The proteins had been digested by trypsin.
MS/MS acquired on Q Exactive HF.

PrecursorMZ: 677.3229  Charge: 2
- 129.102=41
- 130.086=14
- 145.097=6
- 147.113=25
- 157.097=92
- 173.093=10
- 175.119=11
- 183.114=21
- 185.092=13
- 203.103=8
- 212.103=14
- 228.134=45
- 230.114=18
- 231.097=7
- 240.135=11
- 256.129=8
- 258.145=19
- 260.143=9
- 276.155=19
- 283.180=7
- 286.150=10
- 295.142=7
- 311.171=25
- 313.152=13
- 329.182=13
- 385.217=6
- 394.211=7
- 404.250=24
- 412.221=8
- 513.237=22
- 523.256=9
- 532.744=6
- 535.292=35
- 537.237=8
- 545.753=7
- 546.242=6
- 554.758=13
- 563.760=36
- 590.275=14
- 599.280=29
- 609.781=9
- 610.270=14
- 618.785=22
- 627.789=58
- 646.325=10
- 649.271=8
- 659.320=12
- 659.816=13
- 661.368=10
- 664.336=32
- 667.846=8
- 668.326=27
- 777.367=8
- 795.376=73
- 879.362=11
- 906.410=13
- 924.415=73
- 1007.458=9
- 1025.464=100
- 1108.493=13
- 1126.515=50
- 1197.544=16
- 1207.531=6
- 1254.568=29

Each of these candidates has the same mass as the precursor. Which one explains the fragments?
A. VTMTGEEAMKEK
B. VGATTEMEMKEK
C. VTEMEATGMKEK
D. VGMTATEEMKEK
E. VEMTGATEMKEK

It's B: VGATTEMEMKEK. Match counts for b and y ions: 7 for A, 19 for B, 7 for C, 11 for D and 8 for E.

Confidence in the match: secure
Fragment annotation: 129.102 a2 | 130.086 y1-NH3 | 145.097 int(AT-CO) | 147.113 y1 | 157.097 b2 | 173.093 int(AT) | 185.092 int(TT-H2O) | 203.103 int(TT) | 212.103 int(GAT-H2O) | 228.134 b3 | 230.114 int(GAT) | 231.097 int(TE) | 258.145 y2-H2O | 260.143 int(MK) | 276.155 y2 | 311.171 b4-H2O | 329.182 b4 | 404.250 y3 | 412.221 b5-H2O | 513.237 y8^2 | 535.292 y4 | 554.758 y9-H2O^2 | 563.760 y9^2 | 590.275 y10-H2O^2 | 599.280 y10^2 | 618.785 y11-H2O^2 | 627.789 y11^2 | 646.325 y5-H2O | 664.336 y5 | 777.367 y6-H2O | 795.376 y6 | 906.410 y7-H2O | 924.415 y7 | 1007.458 y8-H2O | 1025.464 y8 | 1108.493 y9-H2O | 1126.515 y9 | 1197.544 y10 | 1207.531 b11 | 1254.568 y11